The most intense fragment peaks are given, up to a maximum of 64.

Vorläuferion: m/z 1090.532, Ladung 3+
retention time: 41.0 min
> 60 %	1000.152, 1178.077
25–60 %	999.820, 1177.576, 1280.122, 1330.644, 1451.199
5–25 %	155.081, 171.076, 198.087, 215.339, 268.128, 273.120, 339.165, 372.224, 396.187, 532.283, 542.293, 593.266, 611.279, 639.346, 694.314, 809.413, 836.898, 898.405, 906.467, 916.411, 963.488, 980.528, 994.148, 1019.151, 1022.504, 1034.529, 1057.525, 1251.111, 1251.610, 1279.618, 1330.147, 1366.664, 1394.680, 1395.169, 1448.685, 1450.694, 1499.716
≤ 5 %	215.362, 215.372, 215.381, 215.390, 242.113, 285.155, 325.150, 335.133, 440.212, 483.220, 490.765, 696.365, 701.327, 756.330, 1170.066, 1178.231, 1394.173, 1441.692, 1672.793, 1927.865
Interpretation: GSAGPP[Oxidation]GATGFP[Oxidation]GAAGRVGP[Oxidation]P[Oxidation]GPSGNAGPP[Oxidation]GPP[Oxidation]GPAGK (0.20); alternatively GSAGPP[Oxidation]GATGFP[Oxidation]GAAGRVGPP[Oxidation]GP[Oxidation]SGNAGPP[Oxidation]GPP[Oxidation]GPAGK (0.20)
Precursor neutral mass: 3268.574 Da
Annotation under the best match: [(198.087, "b3-18"), (242.113, "P[Oxidation]GA internal"), (268.128, "GPP[Oxidation] internal"), (273.120, "b4"), (325.150, "GPP[Oxidation]G internal"), (339.165, "AGPP[Oxidation] internal"), (372.224, "y4"), (396.187, "P[Oxidation]GPAG internal"), (440.212, "PP[Oxidation]GAT internal"), (483.220, "b6"), (542.293, "y6"), (593.266, "b8-18"), (611.279, "b8"), (639.346, "y7"), (694.314, "b9-18"), (696.365, "y8"), (809.413, "y9"), (836.898, "y19^2"), (898.405, "b11-18"), (906.467, "y10"), (916.411, "b11"), (963.488, "y11"), (1034.529, "y12"), (1177.576, "y27^2"), (1178.077, "y27^2 13C"), (1251.111, "y28^2"), (1251.610, "y28^2 13C"), (1279.618, "y29^2"), (1280.122, "y29^2 13C"), (1330.147, "y30^2"), (1330.644, "y30^2 13C"), (1394.173, "y32^2"), (1394.680, "y32^2 13C"), (1441.692, "b17"), (1450.694, "y33^2"), (1451.199, "y33^2 13C"), (1672.793, "y19")]

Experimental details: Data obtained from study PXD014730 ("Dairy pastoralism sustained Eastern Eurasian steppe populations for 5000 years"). Organism: Homo sapiens. Conditions of this sample: material: dental calculus; extract: demineralized, SP3 protein extraction. enzyme=trypsin. Measurements were performed with Q Exactive as the instrument.